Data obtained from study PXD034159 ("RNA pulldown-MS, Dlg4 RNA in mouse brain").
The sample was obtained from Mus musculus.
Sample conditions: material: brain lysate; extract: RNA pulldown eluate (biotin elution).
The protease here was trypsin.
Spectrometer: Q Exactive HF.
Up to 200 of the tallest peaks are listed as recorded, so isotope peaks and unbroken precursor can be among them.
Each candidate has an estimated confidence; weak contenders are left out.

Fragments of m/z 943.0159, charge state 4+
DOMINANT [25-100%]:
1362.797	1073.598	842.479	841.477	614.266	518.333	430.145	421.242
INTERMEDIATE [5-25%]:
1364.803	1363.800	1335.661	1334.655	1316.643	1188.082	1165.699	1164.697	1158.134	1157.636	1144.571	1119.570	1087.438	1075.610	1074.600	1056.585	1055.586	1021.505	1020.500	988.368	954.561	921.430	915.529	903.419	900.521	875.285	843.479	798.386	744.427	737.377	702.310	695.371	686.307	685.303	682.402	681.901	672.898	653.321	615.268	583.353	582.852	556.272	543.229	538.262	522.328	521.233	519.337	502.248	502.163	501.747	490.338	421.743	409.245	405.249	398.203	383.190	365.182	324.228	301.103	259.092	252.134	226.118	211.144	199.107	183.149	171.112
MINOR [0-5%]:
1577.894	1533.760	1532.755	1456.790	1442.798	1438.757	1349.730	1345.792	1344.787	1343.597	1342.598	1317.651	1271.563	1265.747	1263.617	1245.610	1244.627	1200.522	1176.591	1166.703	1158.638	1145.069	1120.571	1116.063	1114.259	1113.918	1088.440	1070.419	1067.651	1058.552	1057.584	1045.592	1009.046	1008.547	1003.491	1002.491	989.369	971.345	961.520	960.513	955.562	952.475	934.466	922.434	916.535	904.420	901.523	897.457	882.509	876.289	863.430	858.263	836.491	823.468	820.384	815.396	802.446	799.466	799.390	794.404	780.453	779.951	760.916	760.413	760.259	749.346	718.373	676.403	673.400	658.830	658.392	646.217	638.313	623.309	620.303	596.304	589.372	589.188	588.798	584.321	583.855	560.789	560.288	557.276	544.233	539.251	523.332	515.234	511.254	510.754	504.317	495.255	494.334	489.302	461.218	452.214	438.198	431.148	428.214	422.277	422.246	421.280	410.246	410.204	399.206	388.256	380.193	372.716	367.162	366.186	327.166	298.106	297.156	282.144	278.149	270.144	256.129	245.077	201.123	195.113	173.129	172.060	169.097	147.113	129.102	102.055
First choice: ASPATQPPPLLPPSTPGPDATVVGSAPTPLLPPSATAAVK - strong, 90%
PTMs: none
Formula: C171H278N42O53
Theoretical neutral mass: 3768.0349 Da
Error: -0.1 ppm
Bond coverage: 19 of 39
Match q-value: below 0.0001
Source protein: KH domain-containing, RNA-binding, signal transduction-associated protein 1 (Khdrbs1, Q60749)
Position in protein: 57-96
Protein's organism: Mus musculus
Order taken from the database: A1-P3, P8-L10, P12-T15, P16-V23, G24-A26, P33-A35, A37-V39
Peaks accounted for:
  147.113 y(1)
  388.256 y(4)
  489.302 y(5)
  744.427 y(8)
  372.716 y(8)²⁺
  841.477 y(9)
  421.242 y(9)²⁺
  954.561 y(10)
  1067.651 y(11)
  1164.697 y(12)
  582.852 y(12)²⁺
  1265.747 y(13)
  1362.797 y(14)
  681.901 y(14)²⁺
  1577.894 y(17)
  1157.636 y(25)²⁺
  256.129 b(3)
  327.166 b(4)
  428.214 b(5)
  556.272 b(6)
  653.321 b(7)
  960.513 b(10)
  1073.598 b(11)
  129.102 y(1)-H2O
  823.468 y(9)-H2O
  1344.787 y(14)-H2O
  672.898 y(14)-H2O²⁺
  410.204 b(5)-H2O
  538.262 b(6)-H2O
  539.251 b(6)-NH3
  1055.586 b(11)-H2O
  1438.757 b(15)-NH3
  252.134 internal PGP
  270.144 internal PAT
  282.144 internal PPS
  324.228 internal PLL
  367.162 internal PGPD
  383.190 internal PPST
  398.203 internal PATQ
  405.249 internal PPPL
  409.245 internal PTPL
  421.280 internal PPLL
  438.198 internal PGPDA
  495.255 internal PATQP
  518.333 internal PPPLL
  522.328 internal PTPLL
  399.206 internal PATQ isotope
  410.246 internal PTPL isotope
  421.743 y(9)²⁺ isotope
  422.246 y(9)²⁺ 2nd isotope
  519.337 internal PPPLL isotope
  523.332 internal PTPLL isotope
  557.276 b(6) isotope
  583.353 y(12)²⁺ isotope
  583.855 y(12)²⁺ 2nd isotope
  673.400 y(14)-H2O²⁺ isotope
  682.402 y(14)²⁺ isotope
  842.479 y(9) isotope
  843.479 y(9) 2nd isotope
  955.562 y(10) isotope
  961.520 b(10) isotope
  1056.585 b(11)-H2O isotope
  1057.584 b(11)-H2O 2nd isotope
  1074.600 b(11) isotope
  1075.610 b(11) 2nd isotope
  1158.134 y(25)²⁺ isotope
  1158.638 y(25)²⁺ 2nd isotope
  1165.699 y(12) isotope
  1166.703 y(12) 2nd isotope
  1345.792 y(14)-H2O isotope
  1363.800 y(14) isotope
  1364.803 y(14) 2nd isotope